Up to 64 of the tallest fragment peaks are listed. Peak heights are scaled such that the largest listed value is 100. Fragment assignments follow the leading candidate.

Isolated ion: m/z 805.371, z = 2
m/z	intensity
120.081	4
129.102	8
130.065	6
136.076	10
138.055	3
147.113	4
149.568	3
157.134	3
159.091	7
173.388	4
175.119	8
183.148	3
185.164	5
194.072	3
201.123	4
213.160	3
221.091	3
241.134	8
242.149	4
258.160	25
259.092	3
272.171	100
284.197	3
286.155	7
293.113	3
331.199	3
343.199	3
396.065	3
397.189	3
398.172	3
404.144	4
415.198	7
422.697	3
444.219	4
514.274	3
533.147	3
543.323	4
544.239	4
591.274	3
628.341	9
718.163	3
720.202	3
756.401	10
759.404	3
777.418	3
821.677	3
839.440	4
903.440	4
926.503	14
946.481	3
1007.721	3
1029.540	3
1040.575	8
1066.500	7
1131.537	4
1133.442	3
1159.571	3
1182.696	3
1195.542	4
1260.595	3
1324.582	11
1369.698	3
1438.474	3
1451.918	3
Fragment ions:
y1 +R 175.12
y2 +P 272.17
y4 +GD 444.22
y6 +AL 628.34
y8 +GA 756.40
y9 +M(+15.99) 903.44
y10 +Y 1066.50
y11 +E 1195.54
y12 +E 1324.58
b2 +WV 286.16
b3 +E 415.20
b4 +E 544.24
y9-CH4SO 839.44
y11-CH4SO 1131.54
b3-H2O 397.19
a2 258.16
internal-ALG 242.15
internal-EE 259.09
internal-EY 293.11
Imm-Y 136.08
Imm-W 159.09
Suggested sequence: WVEEYM(+15.99)GAALGDPR, confident
Mods: oxidation on M6
Explained intensity: 60%
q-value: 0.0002
Order not fixed by the main ion series: W1-V2, G7-A8, A9-L10, G11-D12
Probably mixed in: IIGATNPLASEPGTIR [z=2] - b3 284.20, y5 543.32, y7 759.40, y10 1040.58

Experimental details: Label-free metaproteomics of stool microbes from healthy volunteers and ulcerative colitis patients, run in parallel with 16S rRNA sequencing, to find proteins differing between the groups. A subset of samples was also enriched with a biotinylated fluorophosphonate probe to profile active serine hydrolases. Recorded for this sample: organism: human gut microbiota; material: fecal microbes (stool). Proteolysis: trypsin. Fragment spectra were generated by HCD and measured on Orbitrap Fusion.